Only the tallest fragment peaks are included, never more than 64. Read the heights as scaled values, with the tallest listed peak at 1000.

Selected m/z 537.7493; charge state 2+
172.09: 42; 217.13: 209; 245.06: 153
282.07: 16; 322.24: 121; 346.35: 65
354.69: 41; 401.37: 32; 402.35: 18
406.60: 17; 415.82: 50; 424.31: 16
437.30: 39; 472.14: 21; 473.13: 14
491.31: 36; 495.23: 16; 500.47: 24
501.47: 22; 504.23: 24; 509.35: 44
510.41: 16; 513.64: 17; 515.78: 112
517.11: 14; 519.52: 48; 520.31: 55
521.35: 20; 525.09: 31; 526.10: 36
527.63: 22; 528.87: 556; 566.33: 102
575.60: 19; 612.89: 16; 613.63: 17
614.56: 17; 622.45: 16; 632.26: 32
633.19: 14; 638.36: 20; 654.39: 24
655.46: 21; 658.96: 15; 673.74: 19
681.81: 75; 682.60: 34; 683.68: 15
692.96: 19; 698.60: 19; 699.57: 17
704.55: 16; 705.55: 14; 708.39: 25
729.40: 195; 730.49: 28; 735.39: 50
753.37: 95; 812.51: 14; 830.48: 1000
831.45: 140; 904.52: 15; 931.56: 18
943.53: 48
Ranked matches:
1. MITYEDFR 99%
Modifications: none; Theoretical neutral mass: 1073.4852 Da; Precursor error: -1.1 ppm; Intensity explained: 72%; Backbone bonds with an ion: 6 of 7; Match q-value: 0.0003; Observed mass: 1073.484 Da; Stretches of unproven order: F7-R8
Identified fragments:
a2	217.13
b2	245.06
y2	322.24
b3	346.35
y6^2	415.82
y3	437.30
b4-H2O	491.31
b4	509.35
b4 M+1	510.41
prec-H2O^2	528.87
y4	566.33
y5	729.40
y5 M+1	730.49
b6-H2O	735.39
b6	753.37
y6	830.48
y6 M+1	831.45
y7	943.53

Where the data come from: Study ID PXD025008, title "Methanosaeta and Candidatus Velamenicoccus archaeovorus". Digest: trypsin. Instrument used: LTQ Orbitrap Velos. Fragmentation used: CID. Expect fragment mass errors of up to 0.5 m/z.